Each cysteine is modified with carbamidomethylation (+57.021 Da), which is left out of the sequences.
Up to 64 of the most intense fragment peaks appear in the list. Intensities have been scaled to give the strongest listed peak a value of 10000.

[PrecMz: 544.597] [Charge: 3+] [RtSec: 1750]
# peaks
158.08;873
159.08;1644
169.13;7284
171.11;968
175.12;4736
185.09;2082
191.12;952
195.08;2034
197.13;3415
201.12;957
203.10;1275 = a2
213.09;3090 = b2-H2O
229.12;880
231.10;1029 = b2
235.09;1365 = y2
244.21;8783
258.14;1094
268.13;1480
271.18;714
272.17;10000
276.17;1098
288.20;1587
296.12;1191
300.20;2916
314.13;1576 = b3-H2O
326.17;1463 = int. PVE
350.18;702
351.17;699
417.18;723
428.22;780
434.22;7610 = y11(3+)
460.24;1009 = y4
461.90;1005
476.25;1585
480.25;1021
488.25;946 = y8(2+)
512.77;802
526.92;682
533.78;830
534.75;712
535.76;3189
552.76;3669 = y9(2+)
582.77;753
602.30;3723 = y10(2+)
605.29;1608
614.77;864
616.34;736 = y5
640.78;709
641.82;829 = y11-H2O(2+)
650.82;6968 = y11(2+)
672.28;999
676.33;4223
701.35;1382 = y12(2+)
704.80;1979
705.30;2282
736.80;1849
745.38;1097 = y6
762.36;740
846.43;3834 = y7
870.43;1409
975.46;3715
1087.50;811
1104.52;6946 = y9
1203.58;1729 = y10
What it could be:
#1 ETTPVEETERPKTD (near certain)
Formula: C67H110N18O29
Share of listed intensity explained: 36%
Bond coverage: 10 of 13
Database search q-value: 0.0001
From protein: Endoplasmic reticulum transmembrane protein (EHI_195140, C4M417)
Neutral mass: 1630.769 Da
Residues the ladder does not order: E1-T2, P11-K12, T13-D14

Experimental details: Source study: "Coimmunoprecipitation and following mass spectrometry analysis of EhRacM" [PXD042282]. organism=Entamoeba histolytica HM-1:IMSS. Conditions of this sample: strain: HM-1:IMSS; material: trophozoites; genotype: empty vector (pEhEx-HA mock); treatment: DSP crosslinking; medium: BIS medium; extract: anti-HA co-immunoprecipitation eluate. Proteins were cut into peptides with trypsin. The peptides were measured on Orbitrap Fusion Lumos.